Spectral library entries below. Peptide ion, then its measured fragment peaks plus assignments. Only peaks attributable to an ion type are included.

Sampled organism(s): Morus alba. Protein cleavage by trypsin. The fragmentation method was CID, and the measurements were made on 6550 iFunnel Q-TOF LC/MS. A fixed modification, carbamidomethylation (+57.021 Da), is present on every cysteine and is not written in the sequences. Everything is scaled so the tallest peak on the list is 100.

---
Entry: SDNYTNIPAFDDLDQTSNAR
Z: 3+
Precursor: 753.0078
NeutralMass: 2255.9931
m_z: [70.063, 86.095, 120.078, 175.117, 317.106, 431.190, 447.233, 480.177, 548.274, 563.204, 581.221, 676.341, 725.326, 747.321, 781.884, 791.358, 808.345, 1019.486, 1116.471, 1134.500, 1135.505]
RelativeIntensity: [48, 47, 18, 49, 27, 21, 38, 24, 55, 19, 16, 16, 100, 11, 24, 60, 46, 12, 18, 19, 19]
ann: ["P immonium", "L/I immonium", "F immonium", "y1", "b3", "int(PAFD)", "y4", "b4", "y5", "b5-H2O", "b5", "y6", "y13²⁺", "precursor-NH3³⁺", "y14²⁺", "y7", "b7", "y9", "y10-H2O", "y10", "y10 13C"]
Probability correct: 0.99